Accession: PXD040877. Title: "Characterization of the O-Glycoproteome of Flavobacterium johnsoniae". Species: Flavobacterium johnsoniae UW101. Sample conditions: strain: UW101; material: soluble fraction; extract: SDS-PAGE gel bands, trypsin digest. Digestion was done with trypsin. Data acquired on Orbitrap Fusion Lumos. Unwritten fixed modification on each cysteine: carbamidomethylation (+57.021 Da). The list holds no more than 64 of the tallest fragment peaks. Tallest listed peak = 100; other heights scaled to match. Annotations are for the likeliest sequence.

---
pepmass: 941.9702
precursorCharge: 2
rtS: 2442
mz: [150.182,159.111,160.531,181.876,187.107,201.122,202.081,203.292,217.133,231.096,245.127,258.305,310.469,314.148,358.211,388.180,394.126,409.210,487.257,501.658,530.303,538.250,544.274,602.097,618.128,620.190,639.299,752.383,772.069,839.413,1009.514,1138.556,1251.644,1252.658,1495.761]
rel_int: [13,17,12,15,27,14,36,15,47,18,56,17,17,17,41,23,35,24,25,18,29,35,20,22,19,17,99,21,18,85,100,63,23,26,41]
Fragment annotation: 409.210 = y3 | 538.250 = y4 | 639.299 = y5 | 752.383 = y6 | 839.413 = y7 | 1009.514 = y9 | 1138.556 = y10 | 1251.644 = y11 | 1495.761 = y13 | 187.107 = b2 | 388.180 = b4 | 159.111 = a2 | 201.122 = internal IS | 202.081 = internal SN | 217.133 = internal PF-CO | 231.096 = internal TE | 245.127 = internal PF | 358.211 = internal PFL | 394.126 = internal TEM[Dioxidation] | 544.274 = internal PFLEG | 1252.658 = y11 isotope
Putative peptide: VSNSPFLEGISITEM[Dioxidation]VK
Confidence: probable, 90%
Molecular formula: C82H135N19O29S
Mass error: -7.2 ppm
Protein: UspA domain protein (Fjoh_1627, A5FJF6)
Position in protein: 71-87
Taxon: Flavobacterium johnsoniae
Neutral mass: 1881.926 Da
Residues whose order the peaks leave open: V1-S2, N3-S4, P5-F6, G9-I10, M15-K17